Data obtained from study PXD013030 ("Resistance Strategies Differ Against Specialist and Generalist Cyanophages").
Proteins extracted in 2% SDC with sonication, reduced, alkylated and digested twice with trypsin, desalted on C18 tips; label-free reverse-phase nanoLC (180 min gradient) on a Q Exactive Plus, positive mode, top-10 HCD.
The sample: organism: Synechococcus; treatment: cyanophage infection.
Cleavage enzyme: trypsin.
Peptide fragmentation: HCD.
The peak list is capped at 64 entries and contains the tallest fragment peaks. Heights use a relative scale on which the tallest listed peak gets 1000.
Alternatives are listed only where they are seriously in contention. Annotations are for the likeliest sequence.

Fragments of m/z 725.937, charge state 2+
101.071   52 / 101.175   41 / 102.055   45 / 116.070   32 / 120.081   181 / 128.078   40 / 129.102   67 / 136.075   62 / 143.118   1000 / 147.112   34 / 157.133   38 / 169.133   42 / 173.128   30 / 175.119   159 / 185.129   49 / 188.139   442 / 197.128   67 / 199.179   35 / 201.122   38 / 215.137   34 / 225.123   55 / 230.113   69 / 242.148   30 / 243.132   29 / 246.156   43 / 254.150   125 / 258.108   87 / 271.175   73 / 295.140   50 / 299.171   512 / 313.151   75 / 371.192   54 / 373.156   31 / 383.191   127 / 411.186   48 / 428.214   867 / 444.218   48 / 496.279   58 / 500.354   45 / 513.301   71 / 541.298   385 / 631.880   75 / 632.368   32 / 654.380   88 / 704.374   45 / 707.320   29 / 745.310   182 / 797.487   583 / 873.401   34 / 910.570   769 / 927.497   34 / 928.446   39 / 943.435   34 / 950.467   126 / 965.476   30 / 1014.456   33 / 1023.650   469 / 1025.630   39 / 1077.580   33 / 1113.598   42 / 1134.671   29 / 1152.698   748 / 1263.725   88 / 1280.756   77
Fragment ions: y1 +R 175.119; y4 +IIV 500.354; y7 +APE 797.487; y8 +L 910.570; y9 +I 1023.650; y10 +E 1152.698; y11 +Q 1280.756; b2 +(cam)-LQ 299.171; b3 +E 428.214; b4 +I 541.298; b5 +L 654.380; y11-NH3 1263.725; y11-H2O^2 631.880; y11-NH3^2 632.368; b3-NH3 411.186; a1 143.118; a2 271.175; a4 513.301; int(LA-CO) 157.133; int(LA) 185.129; int(EI-CO) 215.137; int(EI-H2O) 225.123; int(QE-CO) 230.113; int(EI) 243.132; int(QE) 258.108; int(QEI) 371.192; imm Q 101.071; imm E 102.055
Top hit: (cam)-LQEILAPEIIVR (fairly confident, 90%)
Modifications: carbamidomethylation on the N-terminus
Calculated mass: 1449.8555 Da
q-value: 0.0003
Order not fixed by the main ion series: A6-E8, I9-V11